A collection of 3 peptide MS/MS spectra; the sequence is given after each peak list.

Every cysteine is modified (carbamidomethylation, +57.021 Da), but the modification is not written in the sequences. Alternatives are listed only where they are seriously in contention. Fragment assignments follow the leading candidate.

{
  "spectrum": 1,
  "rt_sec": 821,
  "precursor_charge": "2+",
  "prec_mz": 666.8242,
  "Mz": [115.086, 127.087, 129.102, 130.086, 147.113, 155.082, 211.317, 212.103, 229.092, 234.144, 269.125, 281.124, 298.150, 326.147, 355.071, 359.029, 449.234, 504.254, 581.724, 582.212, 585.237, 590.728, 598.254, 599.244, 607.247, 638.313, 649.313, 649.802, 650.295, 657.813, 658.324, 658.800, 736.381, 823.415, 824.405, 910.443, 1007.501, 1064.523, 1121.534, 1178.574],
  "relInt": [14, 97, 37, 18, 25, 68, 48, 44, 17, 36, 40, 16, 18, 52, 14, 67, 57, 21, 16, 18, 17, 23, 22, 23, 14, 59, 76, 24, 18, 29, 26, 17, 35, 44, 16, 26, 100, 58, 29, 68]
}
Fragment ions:
147.113: y(1) +K
234.144: y(2) +S
449.234: y(5) +GSA
736.381: y(8) +SSI
823.415: y(9) +S
910.443: y(10) +S
1007.501: y(11) +P
504.254: y(11)^2
1064.523: y(12) +G
1121.534: y(13) +G
1178.574: y(14) +G
638.313: y(15)^2 +P
155.082: b(2) +GP
212.103: b(3) +G
269.125: b(4) +G
326.147: b(5) +G
129.102: y(1)-18
130.086: y(1)-17
127.087: a(2)
298.150: a(5)
657.813: precursor-18^2
First choice: GPGGGPSSSSIGSASK
How sure: near certain, 99%
Other candidates: nothing close
PTMs: none
Bond coverage: 11 of 15
Source protein: THO complex subunit 2 (THOC2, Q8NI27)
Neutral mass: 1331.634 Da
Peptide ends: one end was not made by the enzyme

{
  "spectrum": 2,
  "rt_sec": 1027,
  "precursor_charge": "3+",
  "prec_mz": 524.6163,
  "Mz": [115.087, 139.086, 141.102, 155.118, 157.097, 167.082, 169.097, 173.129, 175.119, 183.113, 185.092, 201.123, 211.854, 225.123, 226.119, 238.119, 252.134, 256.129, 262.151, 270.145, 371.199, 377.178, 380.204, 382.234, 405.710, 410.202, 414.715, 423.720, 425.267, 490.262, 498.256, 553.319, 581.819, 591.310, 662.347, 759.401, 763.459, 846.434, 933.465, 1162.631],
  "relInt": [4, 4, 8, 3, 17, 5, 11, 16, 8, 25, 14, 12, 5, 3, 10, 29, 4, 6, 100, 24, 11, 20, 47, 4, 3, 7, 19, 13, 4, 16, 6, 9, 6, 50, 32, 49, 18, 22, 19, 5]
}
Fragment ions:
175.119: y(1) +R
425.267: y(3) +IH
553.319: y(4) +Q
763.459: y(6) +PL
382.234: y(6)^2
1162.631: y(10)
581.819: y(10)^2
185.092: b(2) +PS
410.202: b(4) +PQ
167.082: b(2)-18
157.097: a(2)
First choice: PSPQPSSQPLQIHR
How sure: very likely, 90%
Other candidates: nothing close
PTMs: none
Bond coverage: 6 of 13
Source protein: Echinoderm microtubule-associated protein-like 4 (EML4, Q9HC35)
Neutral mass: 1570.827 Da
Peptide ends: one end was not made by the enzyme

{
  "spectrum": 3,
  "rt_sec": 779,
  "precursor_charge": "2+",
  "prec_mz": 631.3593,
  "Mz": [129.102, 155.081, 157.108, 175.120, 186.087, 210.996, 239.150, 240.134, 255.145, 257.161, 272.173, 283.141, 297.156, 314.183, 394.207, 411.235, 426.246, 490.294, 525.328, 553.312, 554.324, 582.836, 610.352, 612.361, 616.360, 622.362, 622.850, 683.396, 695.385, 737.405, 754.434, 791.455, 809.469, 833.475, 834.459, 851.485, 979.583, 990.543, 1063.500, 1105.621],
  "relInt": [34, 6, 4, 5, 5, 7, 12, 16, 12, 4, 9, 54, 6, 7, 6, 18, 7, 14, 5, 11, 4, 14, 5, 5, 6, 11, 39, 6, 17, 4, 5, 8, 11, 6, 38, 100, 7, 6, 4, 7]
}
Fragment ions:
175.120: y(1) +R
272.173: y(2) +P
525.328: y(4) +PR
612.361: y(5) +S
683.396: y(6) +A
754.434: y(7) +A
851.485: y(8) +P
426.246: y(8)^2
979.583: y(9) +K
490.294: y(9)^2
554.324: y(10)^2 +Q
582.836: y(11)^2 +G
155.081: b(2) +PG
283.141: b(3) +Q
411.235: b(4) +K
990.543: b(10)
157.108: y(1)-18
833.475: y(8)-18
394.207: b(4)-17
255.145: a(3)
622.362: precursor-18^2
622.850: precursor-17^2
186.087: GQ internal
240.134: PAA internal
257.161: QK internal
314.183: GQK internal
First choice: PGQKPAASPRPR
How sure: near certain, 99%
Other candidates: nothing close
PTMs: none
Bond coverage: 10 of 11
Source protein: Isoform 5 of Calpastatin (CAST, P20810-5)
Neutral mass: 1260.704 Da
Peptide ends: one end was not made by the enzyme

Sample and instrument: The sample originates from Homo sapiens. Experimental condition: extract: 3-10 kDa ultrafiltration fraction. The digest was prepared with trypsin. Which instrument? Orbitrap Fusion Lumos.